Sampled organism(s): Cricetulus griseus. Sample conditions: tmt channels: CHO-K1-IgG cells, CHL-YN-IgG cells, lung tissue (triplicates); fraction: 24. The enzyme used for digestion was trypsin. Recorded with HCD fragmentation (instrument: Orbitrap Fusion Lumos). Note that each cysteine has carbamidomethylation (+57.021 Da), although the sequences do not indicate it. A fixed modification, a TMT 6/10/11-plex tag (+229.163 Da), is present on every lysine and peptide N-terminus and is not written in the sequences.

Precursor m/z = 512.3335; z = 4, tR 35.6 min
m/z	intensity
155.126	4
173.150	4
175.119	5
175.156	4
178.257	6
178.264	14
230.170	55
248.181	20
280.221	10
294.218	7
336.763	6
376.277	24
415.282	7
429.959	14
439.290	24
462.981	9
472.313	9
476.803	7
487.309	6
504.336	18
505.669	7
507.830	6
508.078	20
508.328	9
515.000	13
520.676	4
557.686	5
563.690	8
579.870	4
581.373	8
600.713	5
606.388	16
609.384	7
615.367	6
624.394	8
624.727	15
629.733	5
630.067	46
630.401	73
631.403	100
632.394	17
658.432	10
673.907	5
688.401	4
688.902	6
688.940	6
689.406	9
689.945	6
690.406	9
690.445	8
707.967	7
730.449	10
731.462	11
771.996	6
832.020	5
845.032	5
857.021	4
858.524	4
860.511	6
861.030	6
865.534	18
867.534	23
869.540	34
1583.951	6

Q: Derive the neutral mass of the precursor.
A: By the relation M = (m/z − 1.00728) × 4, M is 2045.305 Da.

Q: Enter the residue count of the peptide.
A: It contains 9 residues.

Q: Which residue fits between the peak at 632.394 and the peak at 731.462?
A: For a gap of 99.068, the match is valine (V), with residue mass 99.068.

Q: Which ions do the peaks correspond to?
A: y1 +K at 376.277; y2 +Q at 504.336; y3 +Q at 632.394; y4 +V at 731.462; y5 +E at 860.511; y6²⁺ +K at 609.384; y7²⁺ +E at 673.907; y8²⁺ +I at 730.449; b1²⁺ +K at 294.218; b3²⁺ +IE at 415.282; b5²⁺ +KE at 658.432; b5³⁺ at 439.290; b6²⁺ +V at 707.967; b6³⁺ at 472.313; b7²⁺ +Q at 771.996; b7³⁺ at 515.000; b8³⁺ +Q at 557.686; y3-NH3 at 615.367; prec-H2O⁴⁺ at 507.830; prec-NH3⁴⁺ at 508.078; whole tag at 230.170; prec-NH3⁴⁺ 13C at 508.328

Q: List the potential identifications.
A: KIEKEVQQK - near certain